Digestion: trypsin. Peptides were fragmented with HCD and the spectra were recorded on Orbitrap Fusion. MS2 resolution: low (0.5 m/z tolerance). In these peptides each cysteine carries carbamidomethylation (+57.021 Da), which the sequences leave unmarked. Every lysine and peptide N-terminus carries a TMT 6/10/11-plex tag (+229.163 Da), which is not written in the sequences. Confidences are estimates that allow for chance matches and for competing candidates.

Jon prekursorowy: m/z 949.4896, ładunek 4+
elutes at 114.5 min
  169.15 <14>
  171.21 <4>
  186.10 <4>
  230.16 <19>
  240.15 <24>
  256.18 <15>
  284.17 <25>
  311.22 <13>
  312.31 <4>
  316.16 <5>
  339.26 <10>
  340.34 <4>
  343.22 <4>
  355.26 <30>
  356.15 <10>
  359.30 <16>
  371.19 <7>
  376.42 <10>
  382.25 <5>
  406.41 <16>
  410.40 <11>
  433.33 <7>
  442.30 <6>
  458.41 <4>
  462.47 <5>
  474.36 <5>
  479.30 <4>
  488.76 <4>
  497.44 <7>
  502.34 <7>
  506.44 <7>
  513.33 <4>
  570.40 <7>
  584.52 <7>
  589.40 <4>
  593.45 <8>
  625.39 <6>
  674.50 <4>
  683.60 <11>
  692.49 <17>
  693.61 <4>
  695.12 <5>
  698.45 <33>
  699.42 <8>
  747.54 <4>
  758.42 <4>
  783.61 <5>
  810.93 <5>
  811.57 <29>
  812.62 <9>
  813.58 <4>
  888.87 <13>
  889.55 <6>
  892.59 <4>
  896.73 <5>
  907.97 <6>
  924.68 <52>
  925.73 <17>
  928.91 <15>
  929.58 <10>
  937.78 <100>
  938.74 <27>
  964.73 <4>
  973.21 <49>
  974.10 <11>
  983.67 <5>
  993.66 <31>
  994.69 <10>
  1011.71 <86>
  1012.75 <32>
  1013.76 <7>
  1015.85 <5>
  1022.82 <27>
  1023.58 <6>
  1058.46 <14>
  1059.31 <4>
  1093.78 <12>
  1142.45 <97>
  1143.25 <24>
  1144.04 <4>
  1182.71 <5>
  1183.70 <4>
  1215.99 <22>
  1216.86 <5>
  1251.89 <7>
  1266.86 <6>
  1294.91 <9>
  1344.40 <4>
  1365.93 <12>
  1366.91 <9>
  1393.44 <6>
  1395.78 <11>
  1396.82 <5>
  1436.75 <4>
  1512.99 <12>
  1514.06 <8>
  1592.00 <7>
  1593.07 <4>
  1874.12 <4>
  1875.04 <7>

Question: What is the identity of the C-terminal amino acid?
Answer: Residue: lysine (K).

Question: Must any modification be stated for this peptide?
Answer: Negative.

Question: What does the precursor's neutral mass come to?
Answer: The m/z less the proton mass (1.00728), all multiplied by 4, is 3793.929 Da.

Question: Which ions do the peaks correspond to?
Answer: y1 +K at 376.42 | y2 +G at 433.33 | y3 +C at 593.45 | y4 +V at 692.49 | y10 at 1395.78 | y15 at 1874.12 | y15++ at 937.78 | y16++ +A at 973.21 | y17++ +V at 1022.82 | y19++ +AA at 1093.78 | y20++ +P at 1142.45 | y21++ +F at 1215.99 | y23++ +WA at 1344.40 | y24+++ +P at 928.91 | b1 +E at 359.30 | b3 +PG at 513.33 | b4 +A at 584.52 | b5 +N at 698.45 | b6 +L at 811.57 | b6++ at 406.41 | b7 +L at 924.68 | b8 +S at 1011.71 | b10 +PW at 1294.91 | b11 +A at 1365.93 | b11++ at 683.60 | b12 +F at 1512.99 | y4-H2O at 674.50 | b8-H2O at 993.66 | b13-H2O at 1592.00 | a8 at 983.67 | y18++ or b19++ at 1058.46 | y4 iso1 at 693.61 | b5 iso1 at 699.42 | b6 iso1 at 812.62 | b7 iso1 at 925.73 | b8-H2O iso1 at 994.69 | b8 iso1 at 1012.75 | b11 iso1 at 1366.91 | y10 iso1 at 1396.82 | b12 iso1 at 1514.06 | b13-H2O iso1 at 1593.07

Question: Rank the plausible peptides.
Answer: EPGANLLSPWAFPAAVAPPAGRPETTCDVCGK
Chance of being right: 99%

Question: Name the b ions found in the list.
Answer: b1, b3, b4, b5, b6, b7, b8, b10, b11 and b12.

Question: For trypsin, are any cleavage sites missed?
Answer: No site was missed.

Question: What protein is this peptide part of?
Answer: Zinc finger protein 316 (ZNF316, A6NFI3), residues 321 to 352.